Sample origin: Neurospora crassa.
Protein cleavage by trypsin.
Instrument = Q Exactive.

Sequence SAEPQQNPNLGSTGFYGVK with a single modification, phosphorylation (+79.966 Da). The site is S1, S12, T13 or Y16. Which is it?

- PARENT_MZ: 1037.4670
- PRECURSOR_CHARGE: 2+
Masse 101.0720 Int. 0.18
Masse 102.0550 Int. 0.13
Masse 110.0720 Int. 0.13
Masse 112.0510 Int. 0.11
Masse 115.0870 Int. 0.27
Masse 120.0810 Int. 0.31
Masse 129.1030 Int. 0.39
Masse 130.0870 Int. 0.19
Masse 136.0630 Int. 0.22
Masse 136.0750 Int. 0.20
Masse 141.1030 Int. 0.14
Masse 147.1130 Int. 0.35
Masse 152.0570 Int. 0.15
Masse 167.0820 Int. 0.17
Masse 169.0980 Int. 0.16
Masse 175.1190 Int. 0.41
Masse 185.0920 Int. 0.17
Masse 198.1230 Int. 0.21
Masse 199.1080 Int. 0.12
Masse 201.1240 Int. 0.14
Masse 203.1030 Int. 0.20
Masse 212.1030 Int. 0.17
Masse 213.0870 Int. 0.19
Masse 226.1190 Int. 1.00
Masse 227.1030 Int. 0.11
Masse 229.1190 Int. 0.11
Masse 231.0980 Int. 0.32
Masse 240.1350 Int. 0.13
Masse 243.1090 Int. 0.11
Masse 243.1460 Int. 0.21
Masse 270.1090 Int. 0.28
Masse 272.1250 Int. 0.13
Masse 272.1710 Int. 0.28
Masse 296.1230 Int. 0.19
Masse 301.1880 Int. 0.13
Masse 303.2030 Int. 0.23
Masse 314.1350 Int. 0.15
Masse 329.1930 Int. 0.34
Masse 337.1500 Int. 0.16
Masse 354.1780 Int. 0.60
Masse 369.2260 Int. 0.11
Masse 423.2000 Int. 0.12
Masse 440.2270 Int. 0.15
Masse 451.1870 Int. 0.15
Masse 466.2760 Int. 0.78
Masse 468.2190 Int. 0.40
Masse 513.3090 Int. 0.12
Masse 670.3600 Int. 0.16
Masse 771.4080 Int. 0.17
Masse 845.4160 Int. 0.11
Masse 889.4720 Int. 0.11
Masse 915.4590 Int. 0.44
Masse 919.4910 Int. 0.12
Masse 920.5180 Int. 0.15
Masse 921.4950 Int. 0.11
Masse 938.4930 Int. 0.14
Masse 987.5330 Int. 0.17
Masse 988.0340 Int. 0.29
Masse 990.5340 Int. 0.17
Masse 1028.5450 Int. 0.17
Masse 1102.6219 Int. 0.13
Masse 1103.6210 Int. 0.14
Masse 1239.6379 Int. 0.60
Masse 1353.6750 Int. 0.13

For y9 at 915.4590, y10 at 1028.5450 and y12 at 1239.6379, S1 gives a match and placement on S12 gives none. Judged by y9 at 915.4590, y10 at 1028.5450 and y12 at 1239.6379, the fit is to S1 and not to T13. A modification at S1 accounts for y9 at 915.4590, y10 at 1028.5450 and y12 at 1239.6379, whereas one at Y16 does not. S[Phospho]AEPQQNPNLGSTGFYGVK, modified at S1.

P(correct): 0.99
Identified fragments: internal PQQ at 354.1780, y12 at 1239.6379, y9 at 915.4590, internal PQQN at 468.2190, y1-18 at 129.1030, y1 at 147.1130, imm. F at 120.0810, b3-98 at 270.1090, y3 at 303.2030, imm. Y at 136.0750, y1-17 at 130.0870, imm. Q at 101.0720, y10 at 1028.5450, y7 at 771.4080, y6 at 670.3600, y13 at 1353.6750, imm. E at 102.0550, y16-17(2+) at 845.4160